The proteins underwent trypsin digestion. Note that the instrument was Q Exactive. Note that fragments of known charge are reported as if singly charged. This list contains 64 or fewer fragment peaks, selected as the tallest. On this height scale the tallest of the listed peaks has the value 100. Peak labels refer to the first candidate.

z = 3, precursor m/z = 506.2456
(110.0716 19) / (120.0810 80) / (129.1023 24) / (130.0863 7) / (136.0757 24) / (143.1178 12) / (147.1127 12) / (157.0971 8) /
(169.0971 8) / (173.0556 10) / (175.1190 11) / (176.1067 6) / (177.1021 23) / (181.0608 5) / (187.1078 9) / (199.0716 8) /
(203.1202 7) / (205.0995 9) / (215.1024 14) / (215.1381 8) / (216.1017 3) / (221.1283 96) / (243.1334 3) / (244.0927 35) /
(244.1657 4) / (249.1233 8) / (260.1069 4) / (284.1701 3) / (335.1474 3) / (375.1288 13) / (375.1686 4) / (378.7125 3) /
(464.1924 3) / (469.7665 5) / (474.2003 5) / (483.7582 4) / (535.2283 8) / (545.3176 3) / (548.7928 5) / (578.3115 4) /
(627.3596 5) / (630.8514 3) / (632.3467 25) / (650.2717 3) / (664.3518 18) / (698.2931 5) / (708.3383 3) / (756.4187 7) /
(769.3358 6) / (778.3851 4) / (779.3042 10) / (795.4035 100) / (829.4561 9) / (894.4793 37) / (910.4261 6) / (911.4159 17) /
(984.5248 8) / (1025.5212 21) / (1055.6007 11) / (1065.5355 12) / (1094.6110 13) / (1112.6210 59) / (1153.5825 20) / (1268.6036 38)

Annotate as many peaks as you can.
120.0810  immonium F
136.0757  immonium Y
173.0556  int. DG
175.1190  y1
221.1283  a2
244.0927  int. DGA
249.1233  b2
260.1069  int. GAM
474.2003  b5-H2O
545.3176  y4
632.3467  y5
708.3383  y12²⁺
778.3851  y6-NH3
795.4035  y6
894.4793  y7
1025.5212  y8
1153.5825  y10
1268.6036  y11

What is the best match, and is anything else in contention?
TFDGAMVYSQNKR
Match confidence: 99%

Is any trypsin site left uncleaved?
Number missed: 1, directly after K12.